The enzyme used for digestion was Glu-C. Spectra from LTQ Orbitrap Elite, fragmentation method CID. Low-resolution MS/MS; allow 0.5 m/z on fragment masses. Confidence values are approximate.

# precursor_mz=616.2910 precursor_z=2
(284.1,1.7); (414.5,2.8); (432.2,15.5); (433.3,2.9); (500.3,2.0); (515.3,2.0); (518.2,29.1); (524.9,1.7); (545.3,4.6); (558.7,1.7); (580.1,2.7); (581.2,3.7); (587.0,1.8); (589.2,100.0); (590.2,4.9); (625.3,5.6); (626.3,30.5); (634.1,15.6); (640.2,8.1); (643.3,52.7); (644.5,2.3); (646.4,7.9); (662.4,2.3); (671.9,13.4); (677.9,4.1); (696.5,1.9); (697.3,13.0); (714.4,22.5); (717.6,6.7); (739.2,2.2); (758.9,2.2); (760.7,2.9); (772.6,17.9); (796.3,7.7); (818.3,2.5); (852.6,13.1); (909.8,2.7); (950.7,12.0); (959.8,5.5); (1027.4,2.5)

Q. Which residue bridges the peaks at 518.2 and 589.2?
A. Between the peaks lies a gap of 71.0, matching alanine (A), for which the residue mass is 71.0.

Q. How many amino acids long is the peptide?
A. 11 residues in total.

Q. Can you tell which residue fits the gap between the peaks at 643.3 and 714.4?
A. gap=71.1; residue=alanine (A); residue mass=71.0

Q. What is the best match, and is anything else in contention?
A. WNITGAAPSEW (99%)

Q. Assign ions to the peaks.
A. [(284.1, "b2-NH3"), (515.3, "b4"), (518.2, "y4"), (589.2, "y5"), (590.2, "y5 isotope"), (625.3, "b6-H2O"), (626.3, "b6-NH3"), (643.3, "b6"), (697.3, "b7-NH3"), (714.4, "b7"), (818.3, "y8")]

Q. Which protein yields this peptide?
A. Small ribosomal subunit protein uS2B (rps002, Q9P546), residues 276 to 286.

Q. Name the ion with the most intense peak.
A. The peak at m/z 589.2 comes from y5, that is, the last 5 residues (APSEW), charge 1+.

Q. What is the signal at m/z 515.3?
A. The m/z 515.3 peak is b4, meaning the first 4 residues (WNIT), charge 1+.